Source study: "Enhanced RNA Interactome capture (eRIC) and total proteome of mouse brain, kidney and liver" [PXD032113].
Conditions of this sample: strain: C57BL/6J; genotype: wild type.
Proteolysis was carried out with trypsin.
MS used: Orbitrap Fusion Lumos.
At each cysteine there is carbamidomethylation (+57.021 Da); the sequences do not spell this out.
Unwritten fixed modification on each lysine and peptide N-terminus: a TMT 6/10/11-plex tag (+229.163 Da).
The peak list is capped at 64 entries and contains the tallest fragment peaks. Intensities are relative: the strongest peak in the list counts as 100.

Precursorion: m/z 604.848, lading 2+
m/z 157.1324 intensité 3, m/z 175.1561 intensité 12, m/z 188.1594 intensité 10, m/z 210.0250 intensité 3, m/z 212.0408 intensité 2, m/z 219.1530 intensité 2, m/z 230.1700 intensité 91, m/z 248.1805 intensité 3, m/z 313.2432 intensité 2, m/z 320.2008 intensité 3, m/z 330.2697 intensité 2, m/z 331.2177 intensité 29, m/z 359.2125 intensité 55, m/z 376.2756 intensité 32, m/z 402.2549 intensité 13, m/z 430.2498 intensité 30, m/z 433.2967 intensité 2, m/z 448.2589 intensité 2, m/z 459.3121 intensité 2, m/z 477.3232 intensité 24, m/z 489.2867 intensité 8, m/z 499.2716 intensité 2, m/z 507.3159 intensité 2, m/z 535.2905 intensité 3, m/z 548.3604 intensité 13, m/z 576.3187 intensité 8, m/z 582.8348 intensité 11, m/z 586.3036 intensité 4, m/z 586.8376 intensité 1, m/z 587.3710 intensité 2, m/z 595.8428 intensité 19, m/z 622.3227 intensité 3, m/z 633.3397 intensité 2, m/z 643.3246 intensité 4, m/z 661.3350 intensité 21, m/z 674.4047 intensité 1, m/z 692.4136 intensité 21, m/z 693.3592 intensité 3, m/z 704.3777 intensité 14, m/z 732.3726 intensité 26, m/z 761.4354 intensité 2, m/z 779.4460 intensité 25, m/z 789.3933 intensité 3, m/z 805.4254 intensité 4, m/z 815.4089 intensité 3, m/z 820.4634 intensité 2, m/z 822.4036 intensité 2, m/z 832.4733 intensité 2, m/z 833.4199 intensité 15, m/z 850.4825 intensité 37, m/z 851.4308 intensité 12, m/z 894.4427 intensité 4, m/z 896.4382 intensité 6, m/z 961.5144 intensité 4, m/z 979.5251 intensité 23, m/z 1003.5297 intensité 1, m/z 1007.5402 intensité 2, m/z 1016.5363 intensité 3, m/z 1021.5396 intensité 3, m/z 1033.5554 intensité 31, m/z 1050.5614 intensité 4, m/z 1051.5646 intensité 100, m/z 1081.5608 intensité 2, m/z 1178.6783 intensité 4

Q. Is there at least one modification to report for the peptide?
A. Negative.

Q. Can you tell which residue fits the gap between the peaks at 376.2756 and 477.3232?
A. The gap amounts to 101.0476; the matching residue is threonine (T) at residue mass 101.0477.

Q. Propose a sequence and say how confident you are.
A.
1. EASSGATK (confidence 0.99)

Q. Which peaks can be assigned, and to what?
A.
230.17 intact tag
331.22 a1
359.21 b1
376.28 y1
402.25 a2
430.25 b2
459.31 y2-H2O
477.32 y2
489.29 a3
499.27 b3-H2O
548.36 y3
586.30 b4-H2O
587.37 y4-H2O
595.84 precursor-H2O++
633.34 a5
643.32 b5-H2O
661.34 b5
674.40 y5-H2O
692.41 y5
704.38 a6
732.37 b6
761.44 y6-H2O
779.45 y6
805.43 a7
815.41 b7-H2O
832.47 y7-H2O
833.42 b7
850.48 y7

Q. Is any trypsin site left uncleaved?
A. No missed sites.

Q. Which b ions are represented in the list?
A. b1, b2, b5, b6 and b7.

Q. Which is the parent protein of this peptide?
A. Collagen alpha-1(VI) chain (Col6a1, Q04857), residues 926 to 933.

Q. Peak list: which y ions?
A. y1, y2, y3, y5, y6 and y7.